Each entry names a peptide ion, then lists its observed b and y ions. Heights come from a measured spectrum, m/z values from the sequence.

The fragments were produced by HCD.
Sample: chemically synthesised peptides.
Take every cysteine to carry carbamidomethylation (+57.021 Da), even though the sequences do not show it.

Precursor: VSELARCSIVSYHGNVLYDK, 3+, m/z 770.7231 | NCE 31
{147.11, 653} = y1
{187.11, 210} = b2
{262.14, 838} = y2
{316.15, 101} = b3
{408.71, 56} = b7²⁺
{425.20, 599} = y3
{429.23, 41} = b4
{452.22, 168} = b8²⁺
{473.24, 827} = y8²⁺
{500.27, 54} = b5
{508.76, 100} = b9²⁺
{538.29, 262} = y4
{554.77, 170} = y9²⁺
{558.30, 69} = b10²⁺
{598.29, 251} = y10²⁺
{601.81, 89} = b11²⁺
{637.36, 85} = y5
{647.82, 192} = y11²⁺
{656.37, 86} = b6
{751.40, 148} = y6
{751.87, 221} = b13²⁺
{780.39, 243} = b14²⁺
{808.42, 994} = y7
{816.40, 51} = b7
{837.41, 999} = b15²⁺
{886.94, 928} = b16²⁺
{903.44, 400} = b8
{941.47, 76} = y16²⁺
{943.48, 516} = b17²⁺
{945.48, 648} = y8
{998.01, 83} = y17²⁺
{1016.52, 696} = b9
{1025.01, 223} = b18²⁺
{1062.53, 131} = y18²⁺
{1082.53, 275} = b19²⁺
{1106.05, 200} = y19²⁺
{1108.54, 190} = y9
{1115.59, 431} = b10
{1195.57, 487} = y10
{1202.62, 303} = b11
{1294.64, 142} = y11
{1365.68, 514} = b12
{1502.74, 47} = b13

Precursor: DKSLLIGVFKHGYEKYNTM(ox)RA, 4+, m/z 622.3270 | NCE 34
{244.13, 999} = b2
{246.16, 96} = y2
{331.16, 345} = b3
{386.18, 78} = y6²⁺
{393.19, 60} = y3
{444.25, 297} = b4
{450.22, 113} = y7²⁺
{462.55, 372} = y11³⁺
{494.24, 324} = y4
{505.25, 67} = y12³⁺
{557.33, 235} = b5
{606.30, 599} = y15³⁺
{608.28, 421} = y5
{624.79, 311} = y10²⁺
{643.99, 495} = y16³⁺
{681.69, 331} = y17³⁺
{693.32, 685} = y11²⁺
{719.38, 323} = y18³⁺
{748.39, 296} = y19³⁺
{830.90, 263} = y13²⁺
{880.43, 193} = y14²⁺
{908.94, 703} = y15²⁺
{965.49, 426} = y16²⁺
{1022.03, 138} = y17²⁺

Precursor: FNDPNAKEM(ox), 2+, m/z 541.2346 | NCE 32
{166.05, 137} = y1
{262.12, 422} = b2
{295.10, 47} = y2
{353.17, 252} = y6²⁺
{377.15, 321} = b3
{410.68, 55} = y7²⁺
{423.19, 214} = y3
{458.71, 5} = b8²⁺
{467.70, 7} = y8²⁺
{474.20, 5} = b4
{494.23, 177} = y4
{588.24, 7} = b5
{608.27, 169} = y5
{659.28, 30} = b6
{705.32, 999} = y6
{787.37, 10} = b7
{820.35, 280} = y7
{916.42, 32} = b8
{934.39, 90} = y8

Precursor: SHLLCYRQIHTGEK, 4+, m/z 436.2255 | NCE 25
{147.11, 158} = y1
{167.09, 48} = y3²⁺
{217.62, 42} = y4²⁺
{225.10, 982} = b2
{276.16, 20} = y2
{286.15, 53} = y5²⁺
{306.15, 5} = b5²⁺
{333.18, 126} = y3
{338.18, 203} = b3
{342.69, 8} = y6²⁺
{377.87, 5} = y9³⁺
{431.21, 71} = y10³⁺
{434.22, 472} = y4
{436.89, 269} = b10³⁺
{451.27, 30} = b4
{465.73, 17} = b7²⁺
{468.91, 344} = y11³⁺
{470.58, 74} = b11³⁺
{484.77, 16} = y8²⁺
{489.58, 54} = b12³⁺
{506.60, 999} = y12³⁺
{529.76, 237} = b8²⁺
{532.60, 361} = b13³⁺
{552.29, 100} = y13³⁺
{566.30, 117} = y9²⁺
{571.28, 65} = y5
{586.31, 202} = b9²⁺
{611.30, 15} = b5
{646.31, 565} = y10²⁺
{654.84, 50} = b10²⁺
{684.37, 6} = y6
{702.86, 269} = y11²⁺
{759.40, 7} = y12²⁺
{1058.52, 10} = b8
{1171.60, 11} = b9

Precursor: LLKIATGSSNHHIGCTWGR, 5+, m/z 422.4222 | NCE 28
{175.12, 116} = y1
{209.61, 22} = y3²⁺
{227.18, 107} = b2
{232.14, 999} = y2
{260.14, 56} = y4²⁺
{320.72, 9} = b6²⁺
{340.15, 9} = y5²⁺
{355.27, 65} = b3
{418.22, 789} = y3
{420.57, 35} = b12³⁺
{425.21, 22} = y7²⁺
{442.20, 35} = y11³⁺
{458.26, 17} = b13³⁺
{468.35, 80} = b4
{477.27, 94} = b14³⁺
{490.22, 79} = y13³⁺
{493.73, 28} = y8²⁺
{519.27, 254} = y4
{523.90, 79} = y14³⁺
{530.61, 49} = b15³⁺
{539.39, 61} = b5
{547.58, 32} = y15³⁺
{562.26, 31} = y9²⁺
{585.28, 34} = y16³⁺
{619.29, 19} = y10²⁺
{627.98, 32} = y17³⁺
{630.35, 113} = b12²⁺
{662.80, 44} = y11²⁺
{679.30, 30} = y5
{706.32, 28} = y12²⁺
{715.40, 41} = b14²⁺
{734.83, 70} = y13²⁺
{736.32, 106} = y6
{785.35, 94} = y14²⁺
{795.41, 18} = b15²⁺
{820.87, 55} = y15²⁺
{849.40, 29} = y7
{986.46, 12} = y8
{1122.63, 13} = b11

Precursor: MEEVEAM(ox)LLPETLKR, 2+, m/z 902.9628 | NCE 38
{175.12, 381} = y1
{261.09, 823} = b2
{303.21, 33} = y2
{390.13, 595} = b3
{489.20, 58} = b4
{517.35, 194} = y4
{646.39, 39} = y5
{689.28, 41} = b6
{743.44, 999} = y6
{856.53, 335} = y7
{969.61, 296} = y8
{1187.68, 45} = y10